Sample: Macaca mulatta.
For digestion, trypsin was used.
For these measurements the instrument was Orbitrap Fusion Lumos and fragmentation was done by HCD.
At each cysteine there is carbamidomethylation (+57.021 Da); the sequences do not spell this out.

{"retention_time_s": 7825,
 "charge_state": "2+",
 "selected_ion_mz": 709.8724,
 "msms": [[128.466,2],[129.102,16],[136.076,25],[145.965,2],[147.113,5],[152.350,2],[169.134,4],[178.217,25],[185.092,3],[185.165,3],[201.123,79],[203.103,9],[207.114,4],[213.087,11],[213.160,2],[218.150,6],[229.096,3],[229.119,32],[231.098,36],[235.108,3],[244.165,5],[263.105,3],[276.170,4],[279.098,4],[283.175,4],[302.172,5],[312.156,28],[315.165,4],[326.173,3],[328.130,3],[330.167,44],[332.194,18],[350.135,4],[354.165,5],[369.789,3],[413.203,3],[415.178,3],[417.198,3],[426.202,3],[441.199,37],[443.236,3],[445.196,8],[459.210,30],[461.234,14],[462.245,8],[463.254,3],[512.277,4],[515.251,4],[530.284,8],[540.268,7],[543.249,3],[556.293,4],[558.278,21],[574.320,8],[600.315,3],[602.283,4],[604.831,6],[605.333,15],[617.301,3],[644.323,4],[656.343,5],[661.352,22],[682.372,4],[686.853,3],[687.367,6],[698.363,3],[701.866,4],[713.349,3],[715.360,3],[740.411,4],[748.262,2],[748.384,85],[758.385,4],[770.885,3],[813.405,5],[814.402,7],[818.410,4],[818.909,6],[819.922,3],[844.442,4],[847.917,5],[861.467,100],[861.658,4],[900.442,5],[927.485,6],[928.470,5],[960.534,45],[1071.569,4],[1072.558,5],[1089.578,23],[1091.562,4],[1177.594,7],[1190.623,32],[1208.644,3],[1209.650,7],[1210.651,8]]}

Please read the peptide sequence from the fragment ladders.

In neutral form, the 2+ precursor at m/z 709.8724 has a mass of 1417.730 Da.

y ladder, starting at 19.018 for water plus a proton, read from the C-terminus:
y1 147.113: +128.095 = K
y2 218.150: +71.037 = A
y3 332.194: +114.044 = N
y4 461.234: +129.040 = E
y5 574.320: +113.086 = L/I
y6 661.352: +87.032 = S
y7 748.384: +87.032 = S
y8 861.467: +113.083 = L/I
y9 960.534: +99.067 = V
y10 1089.578: +129.044 = E
y11 1190.623: +101.045 = T
The last y ion falls 228.11 short of MH+, which corresponds to a gap consistent with D + L/I, or E + V

From a start of one proton (1.007), the b ions read from the N-terminal end:
b2 229.119: +228.112 = a gap consistent with D + L/I, or E + V, or M + P
b3 330.167: +101.048 = T
b4 459.210: +129.043 = E
b5 558.278: +99.068 = V

Reading, N- to C-terminus: <228.112>TEVLSSLENAK (unresolved stretches are given as masses). L stands for leucine or isoleucine, which have the same mass.

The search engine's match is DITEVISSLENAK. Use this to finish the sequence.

228.112 = DI (calculated 228.111)
Peptide mass: 1417.730 Da (calculated).

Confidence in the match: confident
Ion assignments:
ion	m/z
y1-H2O	129.102
y1	147.113
VI-CO internal	185.165
a2	201.123
TE-CO internal	203.103
TE-H2O internal	213.087
VI internal	213.160
y2	218.150
b2	229.119
TE internal	231.098
a3	302.172
b3-H2O	312.156
y3-NH3	315.165
b3	330.167
y3	332.194
SSLE internal	417.198
b4-H2O	441.199
b4	459.210
y4	461.234
a5	530.284
b5-H2O	540.268
b5	558.278
y5	574.320
y6-NH3	644.323
y6	661.352
y7	748.384
y8-NH3	844.442
y8	861.467
y9	960.534
y10-H2O	1071.569
y10-NH3	1072.558
y10	1089.578
y11	1190.623